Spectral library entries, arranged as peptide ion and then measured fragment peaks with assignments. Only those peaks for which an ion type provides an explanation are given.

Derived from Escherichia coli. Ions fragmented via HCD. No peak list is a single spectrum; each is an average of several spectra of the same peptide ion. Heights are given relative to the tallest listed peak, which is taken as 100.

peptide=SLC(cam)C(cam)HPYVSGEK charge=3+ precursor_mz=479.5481
102.055	3	imm. E
110.072	23	imm. H
129.102	13	y1-H2O
130.086	9	y1-NH3
133.043	9	imm. C(cam)
136.076	57	imm. Y
147.113	14	y1
173.128	100	a2
201.123	12	b2
233.128	3	int(PY-CO)
235.119	9	int(HP)
261.123	3	int(PY)
298.096	6	int(C(cam)H)
321.068	5	int(C(cam)C(cam))
333.176	5	y3
420.208	9	y4
458.127	9	int(C(cam)C(cam)H)
501.266	7	y5-H2O
519.276	5	y5
618.760	8	y10^2
682.339	4	y6
779.393	24	y7
916.451	4	y8
How sure: 99%

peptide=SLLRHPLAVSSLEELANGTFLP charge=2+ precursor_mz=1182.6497
470.309	17	b4
572.341	14	b11-H2O^2
581.336	18	b11^2
607.368	34	b5
628.878	13	b12-H2O^2
702.405	34	b13^2
766.925	100	b14^2
817.506	23	b7
823.468	50	b15^2
858.986	42	b16^2
888.542	21	b8
916.008	26	b17^2
944.520	29	b18^2
986.038	50	b19-H2O^2
987.613	47	b9
995.045	30	b19^2
1059.572	37	b20-H2O^2
1068.578	38	b20^2
1125.127	38	b21^2
1403.802	17	b13
1532.849	22	b14
1645.924	20	b15
1716.952	25	b16
How sure: 99%

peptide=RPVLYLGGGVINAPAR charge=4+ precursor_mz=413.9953
136.076	74	imm. Y
158.093	20	y1-NH3
175.119	100	y1
246.156	13	y2
271.140	17	int(GGGV)
326.182	23	y3-NH3
343.209	52	y3
353.229	15	b3
397.219	17	y4-NH3
438.319	21	a4
466.315	43	b4
511.264	12	y5-NH3
528.290	45	y5
601.382	25	a5
629.377	49	b5
641.373	27	y6
913.523	27	b9
984.596	9	a10
1012.593	10	b10
How sure: 99%

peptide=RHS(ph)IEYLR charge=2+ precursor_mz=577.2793
84.045	3	imm. E-H2O
86.097	15	imm. L/I
102.055	2	imm. E
110.072	18	imm. H
112.087	6	imm. R-NH3
136.076	10	imm. Y
157.109	5	y1-H2O
158.092	2	y1-NH3
175.119	15	y1
271.176	1	y2-NH3
294.167	6	b2
363.188	3	b3-H3PO4
451.266	4	y3
519.286	4	int(IEYL)
528.291	100	prec-H3PO4^2
605.315	3	b5-H3PO4
693.393	3	y5
762.414	6	y6-H3PO4
768.380	2	b6-H3PO4
881.462	2	b7-H3PO4
899.474	5	y7-H3PO4
How sure: 99%